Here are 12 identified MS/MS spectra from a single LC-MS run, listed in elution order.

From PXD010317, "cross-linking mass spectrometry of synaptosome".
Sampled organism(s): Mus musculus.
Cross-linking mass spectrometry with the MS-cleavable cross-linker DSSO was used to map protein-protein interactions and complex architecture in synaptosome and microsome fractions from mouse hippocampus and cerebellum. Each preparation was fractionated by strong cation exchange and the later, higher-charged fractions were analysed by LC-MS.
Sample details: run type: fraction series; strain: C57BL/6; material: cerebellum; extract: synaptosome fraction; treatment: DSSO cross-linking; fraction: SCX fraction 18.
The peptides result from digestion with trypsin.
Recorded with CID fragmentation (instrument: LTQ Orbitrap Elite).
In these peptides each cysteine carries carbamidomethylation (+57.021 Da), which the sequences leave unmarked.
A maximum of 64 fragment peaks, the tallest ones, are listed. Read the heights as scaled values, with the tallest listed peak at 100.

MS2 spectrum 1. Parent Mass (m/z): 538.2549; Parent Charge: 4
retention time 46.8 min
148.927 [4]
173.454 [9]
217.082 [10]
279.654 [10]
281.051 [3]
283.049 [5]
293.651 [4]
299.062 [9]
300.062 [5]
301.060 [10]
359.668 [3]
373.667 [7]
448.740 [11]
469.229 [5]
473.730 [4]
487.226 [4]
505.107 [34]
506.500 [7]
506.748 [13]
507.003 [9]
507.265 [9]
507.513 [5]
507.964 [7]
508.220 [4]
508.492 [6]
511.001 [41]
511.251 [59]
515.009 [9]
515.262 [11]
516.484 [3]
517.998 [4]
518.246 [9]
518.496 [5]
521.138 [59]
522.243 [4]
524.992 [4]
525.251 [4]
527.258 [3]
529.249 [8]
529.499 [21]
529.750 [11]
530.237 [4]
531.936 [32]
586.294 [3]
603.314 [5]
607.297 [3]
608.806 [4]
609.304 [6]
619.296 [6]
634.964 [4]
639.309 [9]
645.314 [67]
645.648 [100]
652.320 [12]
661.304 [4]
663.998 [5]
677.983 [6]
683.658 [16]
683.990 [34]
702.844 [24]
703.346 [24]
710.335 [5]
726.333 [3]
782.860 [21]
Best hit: TDNRVCTSSVHSESCVIAK
Reliability: 90%
Precursor mass error: +0.6 ppm
Protein's organism: Mus musculus
Neutral mass: 2148.990 Da
Stretches of unproven order: S9-K19
Assigned peaks: b(2) = 217.08, b(5)++ = 293.65, b(6)++ = 373.67, b(4) = 487.23, y(9)-H2O++ = 506.75, y(14)+++ = 522.24, b(5) = 586.29, y(16)+++ = 607.30, y(11)++ = 608.81, y(17)+++ = 645.31, y(17)+++ M+1 = 645.65, y(12)++ = 652.32, y(18)+++ = 683.66, y(18)+++ M+1 = 683.99, y(13)++ = 702.84, y(13)++ M+1 = 703.35, y(14)++ = 782.86

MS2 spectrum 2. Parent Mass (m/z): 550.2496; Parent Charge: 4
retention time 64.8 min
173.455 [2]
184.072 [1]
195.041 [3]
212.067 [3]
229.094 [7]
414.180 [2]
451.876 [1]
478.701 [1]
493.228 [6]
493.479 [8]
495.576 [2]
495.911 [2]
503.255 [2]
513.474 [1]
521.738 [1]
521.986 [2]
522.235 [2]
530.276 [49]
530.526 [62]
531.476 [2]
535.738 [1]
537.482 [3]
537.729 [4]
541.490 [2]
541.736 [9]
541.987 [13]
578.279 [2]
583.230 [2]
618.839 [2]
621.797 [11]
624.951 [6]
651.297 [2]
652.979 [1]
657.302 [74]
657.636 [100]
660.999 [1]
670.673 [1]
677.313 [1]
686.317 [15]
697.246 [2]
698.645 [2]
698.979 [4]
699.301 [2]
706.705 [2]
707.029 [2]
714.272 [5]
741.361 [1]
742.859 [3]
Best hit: NNPPCMLESSNRLDEEHR
Reliability: 90%
Precursor mass error: +2.4 ppm
Protein's organism: Mus musculus
Neutral mass: 2196.969 Da
Stretches of unproven order: P4-C5, S10-R18
Assigned peaks: b(2)-NH3 = 212.07, b(2) = 229.09, y(16)++++ = 493.23, y(16)++++ M+1 = 493.48, y(12)+++ = 495.58, y(12)+++ M+1 = 495.91, y(17)++++ = 521.74, y(17)++++ M+1 = 521.99, y(17)++++ M+2 = 522.24, y(9)++ = 578.28, b(5) = 583.23, y(10)++ = 621.80, y(15)+++ = 624.95, y(16)+++ = 657.30, y(16)+++ M+1 = 657.64, y(11)-H2O++ = 677.31, y(11)++ = 686.32, b(6)-NH3 = 697.25, b(6) = 714.27, y(12)++ = 742.86

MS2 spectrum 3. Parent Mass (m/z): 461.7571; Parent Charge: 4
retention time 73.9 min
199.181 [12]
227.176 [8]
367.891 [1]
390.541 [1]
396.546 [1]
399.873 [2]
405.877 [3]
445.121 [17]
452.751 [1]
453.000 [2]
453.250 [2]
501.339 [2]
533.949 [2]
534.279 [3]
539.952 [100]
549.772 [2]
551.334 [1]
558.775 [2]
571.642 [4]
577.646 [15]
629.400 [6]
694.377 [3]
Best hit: IITENGDHHVVQLQLK
Reliability: 90%
Precursor mass error: +2.2 ppm
Protein's organism: Mus musculus
Neutral mass: 1842.999 Da
Stretches of unproven order: T3-E4, N5-D7, H8-V10, L13-K16
Assigned peaks: a(2) = 199.18, b(2) = 227.18, y(9)+++ = 367.89, b(11)+++ = 405.88, y(4) = 501.34, y(14)+++ = 539.95, b(10)-H2O++ = 549.77, y(9)++ = 551.33, b(10)++ = 558.78, y(15)+++ = 577.65, y(5) = 629.40, y(12)++ = 694.38

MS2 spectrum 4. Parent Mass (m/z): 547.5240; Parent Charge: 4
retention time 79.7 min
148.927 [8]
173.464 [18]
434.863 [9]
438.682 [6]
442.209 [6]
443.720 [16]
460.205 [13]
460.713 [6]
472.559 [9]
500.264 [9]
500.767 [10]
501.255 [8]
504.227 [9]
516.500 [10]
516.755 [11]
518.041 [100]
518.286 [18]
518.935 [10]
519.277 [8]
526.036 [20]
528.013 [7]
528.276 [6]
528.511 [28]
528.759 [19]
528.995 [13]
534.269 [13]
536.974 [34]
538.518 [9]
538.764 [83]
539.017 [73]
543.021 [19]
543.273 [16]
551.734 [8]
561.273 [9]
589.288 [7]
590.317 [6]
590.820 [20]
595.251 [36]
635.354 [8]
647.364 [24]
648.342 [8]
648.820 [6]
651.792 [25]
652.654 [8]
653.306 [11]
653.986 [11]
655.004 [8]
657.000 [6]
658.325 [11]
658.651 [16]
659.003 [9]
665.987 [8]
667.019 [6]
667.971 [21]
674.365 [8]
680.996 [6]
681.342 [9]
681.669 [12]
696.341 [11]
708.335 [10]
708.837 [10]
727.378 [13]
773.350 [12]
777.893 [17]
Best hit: KSDSSQTCLLQEHLDAVQK
Reliability: 90%
Precursor mass error: +1.4 ppm
Protein's organism: Mus musculus
Neutral mass: 2186.067 Da
Stretches of unproven order: K1-Q6, Q11-L14, D15-Q18
Assigned peaks: b(8)-H2O++ = 438.68, b(9)++ = 504.23, y(13)+++ = 518.94, y(9)++ = 534.27, precursor-H2O++++ = 543.02, b(14)+++ = 543.27, y(10)++ = 590.82, y(11)++ = 647.36, b(18)+++ = 681.00, y(12)++ = 727.38, y(13)++ = 777.89

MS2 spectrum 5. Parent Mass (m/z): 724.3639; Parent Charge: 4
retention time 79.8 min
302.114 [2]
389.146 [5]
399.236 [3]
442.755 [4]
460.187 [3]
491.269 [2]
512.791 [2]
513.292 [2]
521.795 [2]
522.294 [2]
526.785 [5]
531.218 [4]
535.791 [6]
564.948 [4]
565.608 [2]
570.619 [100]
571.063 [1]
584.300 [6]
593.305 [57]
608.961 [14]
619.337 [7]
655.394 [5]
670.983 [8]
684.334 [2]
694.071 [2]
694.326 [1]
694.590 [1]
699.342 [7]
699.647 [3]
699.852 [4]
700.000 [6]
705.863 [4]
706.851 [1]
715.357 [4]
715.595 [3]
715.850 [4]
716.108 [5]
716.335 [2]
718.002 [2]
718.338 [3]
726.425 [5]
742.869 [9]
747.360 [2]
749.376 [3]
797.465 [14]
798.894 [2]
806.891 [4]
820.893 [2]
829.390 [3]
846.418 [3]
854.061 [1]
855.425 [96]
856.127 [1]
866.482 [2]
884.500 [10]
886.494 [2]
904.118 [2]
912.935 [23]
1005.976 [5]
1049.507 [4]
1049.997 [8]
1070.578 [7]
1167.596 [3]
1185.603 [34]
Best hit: VSARLQAASWDPQSCPQERPAGEVVR
Reliability: 90%
Precursor mass error: +0.4 ppm
Protein's organism: Mus musculus
Neutral mass: 2893.426 Da
Stretches of unproven order: V1-Q6, P16-R26
Assigned peaks: internal WD = 302.11, internal SWD = 389.15, b(8)++ = 399.24, b(9)++ = 442.76, internal ASWD = 460.19, b(10)-H2O++ = 526.79, b(10)++ = 535.79, y(15)+++ = 570.62, b(11)-H2O++ = 584.30, b(11)++ = 593.31, y(16)+++ = 608.96, y(11)++ = 619.34, b(6) = 655.39, y(17)+++ = 670.98, y(12)++ = 699.34, y(18)+++ = 700.00, b(13)++ = 705.86, b(7) = 726.43, y(13)++ = 742.87, y(20)+++ = 747.36, b(14)++ = 749.38, b(8) = 797.47, y(14)++ = 806.89, b(15)-NH3++ = 820.89, b(15)++ = 829.39, y(15)-H2O++ = 846.42, y(15)++ = 855.43, b(9)-H2O = 866.48, b(9) = 884.50, y(16)++ = 912.94, y(17)++ = 1005.98, y(18)++ = 1049.51, b(10) = 1070.58, b(11)-H2O = 1167.60, b(11) = 1185.60

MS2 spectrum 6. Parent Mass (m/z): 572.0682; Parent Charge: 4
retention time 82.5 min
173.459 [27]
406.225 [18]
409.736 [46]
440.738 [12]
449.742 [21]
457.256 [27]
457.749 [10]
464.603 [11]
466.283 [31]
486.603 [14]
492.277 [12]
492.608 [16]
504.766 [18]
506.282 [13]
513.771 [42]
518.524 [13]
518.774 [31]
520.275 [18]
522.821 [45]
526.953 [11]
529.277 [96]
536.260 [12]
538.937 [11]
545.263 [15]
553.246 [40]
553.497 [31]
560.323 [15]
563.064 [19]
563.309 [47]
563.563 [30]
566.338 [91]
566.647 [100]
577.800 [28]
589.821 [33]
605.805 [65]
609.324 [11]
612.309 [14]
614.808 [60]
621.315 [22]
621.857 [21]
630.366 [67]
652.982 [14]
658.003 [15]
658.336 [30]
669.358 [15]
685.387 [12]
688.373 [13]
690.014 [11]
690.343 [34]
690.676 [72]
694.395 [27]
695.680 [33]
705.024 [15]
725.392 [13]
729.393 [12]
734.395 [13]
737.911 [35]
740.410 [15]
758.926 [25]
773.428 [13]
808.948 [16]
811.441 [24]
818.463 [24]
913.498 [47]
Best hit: LSRQPSAASQQSLLPAGLAHPR
Reliability: 90%
Precursor mass error: +1.6 ppm
Protein's organism: Mus musculus
Neutral mass: 2284.244 Da
Stretches of unproven order: L1-S6, P15-R22
Assigned peaks: b(8)++ = 406.23, y(8)++ = 409.74, b(9)-H2O++ = 440.74, b(9)++ = 449.74, y(9)++ = 466.28, y(14)+++ = 492.28, y(14)+++ M+1 = 492.61, b(10)-H2O++ = 504.77, b(10)++ = 513.77, y(10)++ = 522.82, y(11)++ = 566.34, b(11)++ = 577.80, b(12)-H2O++ = 612.31, b(12)++ = 621.32, y(12)-NH3++ = 621.86, y(12)++ = 630.37, y(13)-H2O++ = 685.39, y(13)++ = 694.40, b(14)-H2O++ = 725.39, y(14)-NH3++ = 729.39, b(14)++ = 734.40, y(14)++ = 737.91, b(7) = 740.41, y(15)++ = 773.43, y(16)++ = 808.95, b(8) = 811.44, y(8) = 818.46

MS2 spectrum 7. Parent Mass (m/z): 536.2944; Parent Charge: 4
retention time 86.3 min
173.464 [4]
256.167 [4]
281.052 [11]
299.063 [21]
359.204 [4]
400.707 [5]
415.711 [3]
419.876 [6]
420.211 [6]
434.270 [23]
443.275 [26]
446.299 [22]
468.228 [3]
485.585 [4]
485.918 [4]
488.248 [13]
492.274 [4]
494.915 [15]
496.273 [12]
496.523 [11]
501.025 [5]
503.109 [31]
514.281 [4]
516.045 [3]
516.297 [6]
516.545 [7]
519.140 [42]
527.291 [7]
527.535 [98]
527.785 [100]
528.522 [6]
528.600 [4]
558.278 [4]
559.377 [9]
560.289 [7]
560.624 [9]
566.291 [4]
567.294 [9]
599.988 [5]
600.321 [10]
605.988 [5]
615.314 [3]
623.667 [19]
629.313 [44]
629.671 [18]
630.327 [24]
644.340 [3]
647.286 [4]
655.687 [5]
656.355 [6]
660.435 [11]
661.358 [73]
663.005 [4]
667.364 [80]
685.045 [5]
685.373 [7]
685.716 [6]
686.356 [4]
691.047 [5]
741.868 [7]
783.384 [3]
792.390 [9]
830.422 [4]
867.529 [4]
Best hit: AALASAHQCHPLPQTLSVLK
Reliability: 90%
Precursor mass error: +3.2 ppm
Protein's organism: Mus musculus
Neutral mass: 2141.148 Da
Stretches of unproven order: S5-L12, P13-Q14, S17-K20
Assigned peaks: b(3) = 256.17, b(12)+++ = 419.88, b(12)+++ M+1 = 420.21, y(8)-H2O++ = 434.27, y(8)++ = 443.28, y(4) = 446.30, b(14)+++ = 494.92, b(15)+++ = 528.60, y(5) = 559.38, b(16)+++ = 566.29, y(16)+++ = 605.99, b(12)++ = 629.31, y(17)+++ = 629.67, y(6) = 660.44, y(18)+++ = 667.36, y(19)+++ = 691.05, b(14)++ = 741.87, b(15)-H2O++ = 783.38, b(15)++ = 792.39, y(8)-H2O = 867.53

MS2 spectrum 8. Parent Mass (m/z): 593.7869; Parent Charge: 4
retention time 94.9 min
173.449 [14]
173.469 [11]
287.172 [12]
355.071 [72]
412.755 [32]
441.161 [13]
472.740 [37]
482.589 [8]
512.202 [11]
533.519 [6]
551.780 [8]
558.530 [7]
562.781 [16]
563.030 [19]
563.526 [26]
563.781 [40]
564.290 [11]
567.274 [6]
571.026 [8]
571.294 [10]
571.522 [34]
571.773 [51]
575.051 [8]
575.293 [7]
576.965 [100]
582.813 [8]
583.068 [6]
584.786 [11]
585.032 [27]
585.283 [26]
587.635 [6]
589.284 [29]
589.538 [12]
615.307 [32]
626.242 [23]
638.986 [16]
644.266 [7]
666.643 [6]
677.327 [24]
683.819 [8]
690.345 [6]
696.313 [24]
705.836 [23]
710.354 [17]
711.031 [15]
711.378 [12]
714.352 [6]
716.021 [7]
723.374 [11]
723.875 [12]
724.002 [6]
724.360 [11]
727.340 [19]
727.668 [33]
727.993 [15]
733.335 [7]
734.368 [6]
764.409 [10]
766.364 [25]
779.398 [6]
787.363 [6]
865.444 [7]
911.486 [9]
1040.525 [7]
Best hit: QDVDADPWGTQHIAGVCIHPR
Reliability: 90%
Precursor mass error: +2.4 ppm
Protein's organism: Mus musculus
Neutral mass: 2371.118 Da
Stretches of unproven order: Q1-D2, P7-W8, G9-P20
Assigned peaks: b(4)-NH3 = 441.16, y(13)+++ = 482.59, b(5)-NH3 = 512.20, y(15)+++ = 576.97, precursor-H2O++++ = 589.28, precursor-NH3++++ = 589.54, y(16)+++ = 615.31, b(6)-H2O = 626.24, y(17)+++ = 638.99, y(18)+++ = 677.33, y(19)+++ = 710.35, y(13)++ = 723.37, y(13)++ M+1 = 723.88, b(20)+++ = 733.34, b(15)-H2O++ = 787.36

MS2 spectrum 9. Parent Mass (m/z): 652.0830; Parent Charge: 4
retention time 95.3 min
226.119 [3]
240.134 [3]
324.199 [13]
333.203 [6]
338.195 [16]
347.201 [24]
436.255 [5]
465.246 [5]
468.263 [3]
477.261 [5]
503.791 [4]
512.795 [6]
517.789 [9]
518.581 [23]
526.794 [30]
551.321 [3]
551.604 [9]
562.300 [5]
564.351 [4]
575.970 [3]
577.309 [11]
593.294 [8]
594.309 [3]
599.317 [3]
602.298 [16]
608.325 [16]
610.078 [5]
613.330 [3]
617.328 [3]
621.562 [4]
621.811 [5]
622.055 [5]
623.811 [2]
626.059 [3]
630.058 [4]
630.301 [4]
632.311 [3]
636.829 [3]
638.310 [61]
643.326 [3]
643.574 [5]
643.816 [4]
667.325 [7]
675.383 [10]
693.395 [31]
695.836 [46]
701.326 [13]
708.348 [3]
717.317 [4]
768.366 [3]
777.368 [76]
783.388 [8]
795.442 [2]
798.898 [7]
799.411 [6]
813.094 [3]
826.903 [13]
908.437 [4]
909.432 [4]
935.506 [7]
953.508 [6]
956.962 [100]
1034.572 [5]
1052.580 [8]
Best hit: EKPQPIPYVYGSRGPTEADELMK
Reliability: 90%
Precursor mass error: +5.2 ppm
Protein's organism: Mus musculus
Neutral mass: 2604.303 Da
Stretches of unproven order: E1-K2, P3-I6, R13-K23
Assigned peaks: internal PQ = 226.12, b(2)-H2O = 240.13, b(6)-H2O++ = 338.20, b(6)++ = 347.20, internal PQPI = 436.26, b(4)-H2O = 465.25, b(8)++ = 477.26, b(9)-H2O++ = 517.79, y(14)+++ = 518.58, b(9)++ = 526.79, y(15)+++ = 551.60, b(5)-H2O = 562.30, b(10)-H2O++ = 599.32, b(10)++ = 608.33, y(11)++ = 623.81, y(17)+++ = 638.31, y(12)++ = 667.33, b(6)-H2O = 675.38, b(6) = 693.40, y(13)++ = 695.84, y(14)-H2O++ = 768.37, y(14)++ = 777.37, y(21)+++ = 783.39, y(15)++ = 826.90, y(16)++ = 908.44, b(8)-H2O = 935.51, b(8) = 953.51, y(17)++ = 956.96, b(9)-H2O = 1034.57, b(9) = 1052.58

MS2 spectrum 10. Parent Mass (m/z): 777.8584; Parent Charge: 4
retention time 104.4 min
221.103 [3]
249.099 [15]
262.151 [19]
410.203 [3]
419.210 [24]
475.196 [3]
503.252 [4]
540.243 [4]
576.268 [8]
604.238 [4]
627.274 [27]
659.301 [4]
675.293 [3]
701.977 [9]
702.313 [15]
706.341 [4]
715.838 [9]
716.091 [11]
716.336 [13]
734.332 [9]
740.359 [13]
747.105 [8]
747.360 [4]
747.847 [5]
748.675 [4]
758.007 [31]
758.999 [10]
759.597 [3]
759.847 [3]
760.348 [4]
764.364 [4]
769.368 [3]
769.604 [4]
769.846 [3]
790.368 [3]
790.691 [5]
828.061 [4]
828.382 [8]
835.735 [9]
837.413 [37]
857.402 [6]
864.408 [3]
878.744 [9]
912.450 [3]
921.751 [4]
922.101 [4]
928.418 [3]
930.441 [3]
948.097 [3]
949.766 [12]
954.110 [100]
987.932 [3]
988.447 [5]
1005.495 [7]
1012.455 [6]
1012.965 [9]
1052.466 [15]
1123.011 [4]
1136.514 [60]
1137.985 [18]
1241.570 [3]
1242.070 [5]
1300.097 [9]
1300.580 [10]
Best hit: (-17.03)-QHPEEASERGYFQRFEEPAPLSYDSR
Reliability: 90%
Precursor mass error: +1.1 ppm
Protein's organism: Mus musculus
Neutral mass: 3107.404 Da
Stretches of unproven order: Q1-H2, A6-E16, Y23-D24, S25-R26
Assigned peaks: a(2) = 221.10, b(2) = 249.10, y(2) = 262.15, y(7)-H2O++ = 410.20, y(7)++ = 419.21, b(4) = 475.20, y(9)++ = 503.25, y(4) = 540.24, internal PLSYD = 576.27, b(5) = 604.24, y(5) = 627.27, b(17)+++ = 701.98, b(17)+++ M+1 = 702.31, y(24)++++ = 715.84, y(24)++++ M+1 = 716.09, y(24)++++ M+2 = 716.34, b(18)+++ = 734.33, y(6) = 740.36, b(19)+++ = 758.01, b(20)+++ = 790.37, b(21)+++ = 828.06, y(21)+++ = 835.74, y(7) = 837.41, y(22)+++ = 878.74, y(15)-H2O++ = 912.45, y(23)+++ = 921.75, b(24)+++ = 949.77, y(24)+++ = 954.11, b(16)++ = 987.93, y(9) = 1005.50, b(17)++ = 1052.47, b(19)++ = 1136.51, b(21)++ = 1241.57, b(21)++ M+1 = 1242.07

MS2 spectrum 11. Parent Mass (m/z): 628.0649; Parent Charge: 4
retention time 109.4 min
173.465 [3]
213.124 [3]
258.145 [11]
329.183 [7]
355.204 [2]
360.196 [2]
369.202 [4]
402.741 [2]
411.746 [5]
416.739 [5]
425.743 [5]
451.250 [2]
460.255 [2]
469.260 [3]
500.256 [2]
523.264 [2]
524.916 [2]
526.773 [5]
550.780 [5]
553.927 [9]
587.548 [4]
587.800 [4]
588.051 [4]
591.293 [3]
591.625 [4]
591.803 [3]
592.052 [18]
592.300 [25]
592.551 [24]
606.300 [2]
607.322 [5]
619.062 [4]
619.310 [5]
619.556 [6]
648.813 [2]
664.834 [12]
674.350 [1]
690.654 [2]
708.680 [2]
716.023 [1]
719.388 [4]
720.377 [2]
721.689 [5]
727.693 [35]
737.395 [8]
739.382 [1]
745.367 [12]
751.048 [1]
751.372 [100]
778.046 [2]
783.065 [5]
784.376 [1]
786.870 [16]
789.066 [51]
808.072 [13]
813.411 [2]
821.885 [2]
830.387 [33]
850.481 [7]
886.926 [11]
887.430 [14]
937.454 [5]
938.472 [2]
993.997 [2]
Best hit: SGLAGHLTLSDEDLTSVTQNHWK
Reliability: 99%
Precursor mass error: +2.4 ppm
Protein's organism: Mus musculus
Neutral mass: 2508.230 Da
Stretches of unproven order: S16-K23
Assigned peaks: b(3) = 258.15, b(4) = 329.18, b(8)-H2O++ = 360.20, b(8)++ = 369.20, b(9)-H2O++ = 416.74, b(9)++ = 425.74, b(10)-H2O++ = 460.26, b(10)++ = 469.26, y(8)++ = 500.26, b(6) = 523.26, y(13)+++ = 524.92, b(11)++ = 526.77, y(9)++ = 550.78, y(14)+++ = 553.93, b(12)++ = 591.29, y(15)+++ = 591.63, y(21)++++ = 592.05, y(21)++++ M+1 = 592.30, y(21)++++ M+2 = 592.55, y(10)++ = 607.32, b(13)++ = 648.81, y(11)++ = 664.83, y(18)+++ = 708.68, b(8)-H2O = 719.39, y(19)+++ = 727.69, b(8) = 737.40, y(20)+++ = 751.37, y(13)++ = 786.87, y(21)+++ = 789.07, y(22)+++ = 808.07, y(14)++ = 830.39, b(9) = 850.48, y(15)++ = 886.93, y(15)++ M+1 = 887.43, y(16)++ = 937.45, y(17)++ = 994.00

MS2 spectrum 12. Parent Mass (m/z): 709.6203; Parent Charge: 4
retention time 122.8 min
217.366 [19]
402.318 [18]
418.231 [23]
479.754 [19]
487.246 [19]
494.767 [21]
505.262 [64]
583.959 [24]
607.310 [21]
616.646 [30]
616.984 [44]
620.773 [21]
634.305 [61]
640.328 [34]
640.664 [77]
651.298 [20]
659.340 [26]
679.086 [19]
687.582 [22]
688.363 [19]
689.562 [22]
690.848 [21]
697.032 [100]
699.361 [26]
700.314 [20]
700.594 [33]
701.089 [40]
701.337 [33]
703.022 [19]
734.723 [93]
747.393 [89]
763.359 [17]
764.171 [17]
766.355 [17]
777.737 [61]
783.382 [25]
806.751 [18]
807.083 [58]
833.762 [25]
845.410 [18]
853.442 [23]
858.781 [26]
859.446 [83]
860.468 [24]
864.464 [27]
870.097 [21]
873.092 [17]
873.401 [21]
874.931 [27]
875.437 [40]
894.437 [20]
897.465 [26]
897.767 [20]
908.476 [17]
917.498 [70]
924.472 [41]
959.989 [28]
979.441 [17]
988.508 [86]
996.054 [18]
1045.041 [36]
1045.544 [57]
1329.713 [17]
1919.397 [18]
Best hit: SGAYSRKPALPYTPGSDVAGIIESVGDK
Reliability: 90%
Precursor mass error: +2.5 ppm
Protein's organism: Mus musculus
Neutral mass: 2834.452 Da
Stretches of unproven order: S1-D17, V25-G26, D27-K28
Assigned peaks: y(4) = 418.23, y(5)-H2O = 487.25, y(10)++ = 494.77, y(5) = 505.26, b(18)+++ = 616.65, b(18)+++ M+1 = 616.98, y(6) = 634.31, b(19)+++ = 640.33, b(19)+++ M+1 = 640.66, b(20)+++ = 659.34, b(13)-NH3++ = 688.36, b(21)+++ = 697.03, b(22)+++ = 734.72, y(7) = 747.39, b(23)+++ = 777.74, b(24)+++ = 806.75, y(17)-H2O++ = 845.41, b(26)+++ = 858.78, y(8) = 860.47, b(17)++ = 874.93, b(17)++ M+1 = 875.44, y(18)-NH3++ = 894.44, y(9) = 917.50, b(18)++ = 924.47, b(19)++ = 959.99, b(20)++ = 988.51, b(21)++ = 1045.04, b(21)++ M+1 = 1045.54